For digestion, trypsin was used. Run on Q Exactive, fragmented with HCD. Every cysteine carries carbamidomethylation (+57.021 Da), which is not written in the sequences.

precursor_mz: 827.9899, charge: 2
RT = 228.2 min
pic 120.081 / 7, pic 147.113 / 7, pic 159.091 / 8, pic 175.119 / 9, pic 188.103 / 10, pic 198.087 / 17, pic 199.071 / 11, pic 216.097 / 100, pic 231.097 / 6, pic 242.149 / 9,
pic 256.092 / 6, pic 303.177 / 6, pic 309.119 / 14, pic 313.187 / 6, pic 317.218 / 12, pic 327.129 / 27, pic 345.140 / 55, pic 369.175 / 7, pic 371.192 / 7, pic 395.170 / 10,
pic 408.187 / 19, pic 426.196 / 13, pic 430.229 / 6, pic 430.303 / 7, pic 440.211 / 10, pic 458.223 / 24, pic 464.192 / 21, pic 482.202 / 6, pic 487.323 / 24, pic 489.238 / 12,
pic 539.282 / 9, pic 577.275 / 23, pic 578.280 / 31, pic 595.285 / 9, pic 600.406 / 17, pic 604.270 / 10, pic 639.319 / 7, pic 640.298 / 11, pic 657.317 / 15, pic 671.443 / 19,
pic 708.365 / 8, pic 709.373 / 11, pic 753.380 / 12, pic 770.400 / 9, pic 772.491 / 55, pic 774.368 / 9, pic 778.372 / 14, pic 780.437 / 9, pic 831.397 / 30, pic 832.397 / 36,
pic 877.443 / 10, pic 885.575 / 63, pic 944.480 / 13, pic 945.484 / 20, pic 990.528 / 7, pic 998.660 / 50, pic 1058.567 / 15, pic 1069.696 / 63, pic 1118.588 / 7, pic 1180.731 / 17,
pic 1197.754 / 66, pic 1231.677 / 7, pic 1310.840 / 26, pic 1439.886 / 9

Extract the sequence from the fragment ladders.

From precursor m/z 827.9899 and charge 2+, the neutral mass comes to 1653.965 Da.

For the y series, read from the C-terminus and start from water plus a proton (19.018):
y1 147.113: +128.095 = K
y3 317.218: +170.105 = a mass that would fit A + V, or G + L/I
y4 430.303: +113.085 = L/I
y5 487.323: +57.020 = G
y6 600.406: +113.083 = L/I
y7 671.443: +71.037 = A
y8 772.491: +101.048 = T
y9 885.575: +113.084 = L/I
y10 998.660: +113.085 = L/I
y11 1069.696: +71.036 = A
y12 1197.754: +128.058 = Q
y13 1310.840: +113.086 = L/I
y14 1439.886: +129.046 = E
How far from the last y ion to MH+? 215.09 = a mass that would fit N + T, or Q + S

b ions: N-terminus first, starting mass one proton (1.007):
b2 216.097: +215.090 = a mass that would fit N + T, or Q + S
b3 345.140: +129.043 = E
b4 458.223: +113.083 = L/I
b6 657.317: +199.094 = a mass that would fit A + Q
b7 770.400: +113.083 = L/I

From these steps alone: [gap 215.090]ELQALLTALGL[gap 170.105]K. L stands for leucine or isoleucine, which have the same mass.

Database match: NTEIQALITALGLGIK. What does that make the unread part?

215.090 Da is NT, whose residues add up to 215.091.
170.105 Da is GI, whose residues add up to 170.106.
Total: 1653.967 Da calculated, 1653.965 Da from the precursor.

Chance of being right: 99%
Fragment matches: y1 147.11 | a2 188.10 | b2-H2O 198.09 | b2-NH3 199.07 | b2 216.10 | int. TE 231.10 | int. IQ 242.15 | int. IQA 313.19 | y3 317.22 | b3-H2O 327.13 | b3 345.14 | int. EIQ 371.19 | a4 430.23 | y4 430.30 | b4-H2O 440.21 | b4 458.22 | y5 487.32 | y6 600.41 | b6-NH3 640.30 | b6 657.32 | y7 671.44 | b7-NH3 753.38 | b7 770.40 | y8 772.49 | y9 885.58 | y10 998.66 | y11 1069.70 | y12-NH3 1180.73 | y12 1197.75 | y13 1310.84 | y14 1439.89